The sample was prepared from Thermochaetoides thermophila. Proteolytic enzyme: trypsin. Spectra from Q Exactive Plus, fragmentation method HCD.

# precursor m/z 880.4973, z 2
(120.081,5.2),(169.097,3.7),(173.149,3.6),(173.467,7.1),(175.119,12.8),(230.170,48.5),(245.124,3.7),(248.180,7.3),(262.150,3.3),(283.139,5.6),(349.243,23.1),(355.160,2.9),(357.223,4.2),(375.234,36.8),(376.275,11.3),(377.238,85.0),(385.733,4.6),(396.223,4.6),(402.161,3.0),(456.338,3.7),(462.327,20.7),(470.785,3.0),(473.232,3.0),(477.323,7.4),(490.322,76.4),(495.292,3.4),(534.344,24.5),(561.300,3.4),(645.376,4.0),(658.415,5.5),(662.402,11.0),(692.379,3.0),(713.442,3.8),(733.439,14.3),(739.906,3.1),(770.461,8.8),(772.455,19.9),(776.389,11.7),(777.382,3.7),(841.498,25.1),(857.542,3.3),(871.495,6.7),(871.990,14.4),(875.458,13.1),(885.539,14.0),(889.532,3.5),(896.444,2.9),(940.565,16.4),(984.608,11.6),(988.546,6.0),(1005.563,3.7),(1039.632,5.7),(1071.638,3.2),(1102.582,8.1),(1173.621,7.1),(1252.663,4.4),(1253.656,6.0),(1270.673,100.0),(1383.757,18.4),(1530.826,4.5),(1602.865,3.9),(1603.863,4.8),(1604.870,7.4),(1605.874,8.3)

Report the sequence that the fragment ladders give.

Given a precursor m/z of 880.4973 and a charge of 2+, the neutral mass equals 1758.980 Da.

For the y series, read from the C-terminus and start from water plus a proton (19.018):
y1 175.119: +156.101 = R
y2 262.150: +87.031 = S
y3 375.234: +113.084 = L/I
y? 561.300: +186.066 = maybe W, or A + D, or E + G; order not shown
y? 776.389: +215.089 = maybe N + T, or Q + S; order not shown
y? 875.458: +99.069 = V
y? 988.546: +113.088 = L/I
y? 1102.582: +114.036 = N
y? 1173.621: +71.039 = A
y? 1270.673: +97.052 = P
y? 1383.757: +113.084 = L/I
Step from the final y ion to the whole peptide (MH+): 376.23 = F with the terminal +229.16

b series, N-terminal residue first, counted from a proton (1.007):
b1 377.238: +376.231 = F with the terminal +229.16
b2 490.322: +113.084 = L/I
b4 658.415: +168.093 = maybe A + P; order not shown
b5 772.455: +114.040 = N
b6 885.539: +113.084 = L/I
b7 984.608: +99.069 = V
b8 1071.638: +87.030 = S

Between the cleavages of b 1071.638 and y 561.300, by the precursor mass: 128.06 = Q

What the steps support is [+229.1629]-FLPANLVSQ[186.066]LSR; they leave the rest open. I and L are not distinguished.

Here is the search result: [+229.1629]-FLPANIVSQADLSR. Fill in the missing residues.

186.066: AD, 186.064 by calculation
Its calculated mass is 1758.983 Da, and the precursor gives 1758.980.

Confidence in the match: 99%
Marked peaks:
  175.119 y1+
  262.150 y2+
  375.234 y3+
  561.300 y5+
  776.389 y7+
  875.458 y8+
  988.546 y9+
  1102.582 y10+
  1173.621 y11+
  1270.673 y12+
  1383.757 y13+
  692.379 y13++
  377.238 b1+
  490.322 b2+
  658.415 b4+
  772.455 b5+
  885.539 b6+
  984.608 b7+
  1071.638 b8+
  245.124 y2-NH3+
  357.223 y3-H2O+
  473.232 y4-NH3+
  1252.663 y12-H2O+
  1253.656 y12-NH3+
  349.243 a1+
  462.327 a2+
  857.542 a6+
  871.495 parent-H2O++
  871.990 parent-NH3++
  169.097 internal PA
  283.139 internal PAN
  396.223 internal LPAN
  402.161 internal SQAD
  495.292 internal PANIV
  120.081 F immonium
  230.170 whole tag